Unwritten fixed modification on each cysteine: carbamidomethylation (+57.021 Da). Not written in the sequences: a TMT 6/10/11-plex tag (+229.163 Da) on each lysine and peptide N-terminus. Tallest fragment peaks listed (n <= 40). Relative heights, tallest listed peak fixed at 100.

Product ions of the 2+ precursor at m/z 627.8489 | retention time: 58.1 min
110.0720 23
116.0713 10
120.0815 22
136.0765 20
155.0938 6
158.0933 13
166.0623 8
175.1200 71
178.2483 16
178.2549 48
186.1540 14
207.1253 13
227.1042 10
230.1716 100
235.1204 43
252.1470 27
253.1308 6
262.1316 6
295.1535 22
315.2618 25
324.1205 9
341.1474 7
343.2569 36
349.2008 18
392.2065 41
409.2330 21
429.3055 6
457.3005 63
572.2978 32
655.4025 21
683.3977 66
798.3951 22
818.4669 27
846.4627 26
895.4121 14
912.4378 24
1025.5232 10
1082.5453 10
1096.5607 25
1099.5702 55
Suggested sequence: INPEYPHR - near certain
Modifications: only the fixed ones | Formula: C54[13C]4H88N15[15N]O15 | Monoisotopic mass: 1253.6720 Da | Intensity explained: 72% | Bond coverage: 5 of 7 | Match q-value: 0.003 | Source protein: 4Fe-4S ferredoxin iron-sulfur binding domain protein (Dhaf_0259, B8G0Q8) | Protein positions: 182-189 | Precursor neutral mass: 1253.683 Da | Stretches of unproven order: P3-E4, P6-H7
Marked peaks:
mz,ion
230.1716,tag ion
175.1200,y1
683.3977,b4
457.3005,b2
235.1204,internal-PH
392.2065,y3-NH3
343.2569,b1
572.2978,y4
818.4669,a5
846.4627,b5
315.2618,a1
912.4378,y7
110.0720,immonium H
798.3951,y6
295.1535,y2-NH3
409.2330,y3
655.4025,a4
136.0765,immonium Y
895.4121,y7-NH3
207.1253,internal-PH-CO
158.0933,y1-NH3
227.1042,internal-PE
341.1474,internal-NPE
429.3055,a2

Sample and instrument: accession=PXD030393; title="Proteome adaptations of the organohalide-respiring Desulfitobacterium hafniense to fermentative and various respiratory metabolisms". Organism(s): Desulfitobacterium hafniense DCB-2. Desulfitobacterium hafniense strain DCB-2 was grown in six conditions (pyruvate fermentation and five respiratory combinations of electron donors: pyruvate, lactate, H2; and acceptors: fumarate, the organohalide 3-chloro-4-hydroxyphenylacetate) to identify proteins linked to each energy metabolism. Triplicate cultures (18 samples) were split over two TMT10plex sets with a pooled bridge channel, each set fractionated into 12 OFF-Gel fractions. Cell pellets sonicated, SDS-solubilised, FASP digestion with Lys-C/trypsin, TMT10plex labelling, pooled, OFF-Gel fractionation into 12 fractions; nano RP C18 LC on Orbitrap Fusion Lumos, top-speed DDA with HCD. Protein cleavage by trypsin. Acquired on Orbitrap Fusion Lumos with HCD.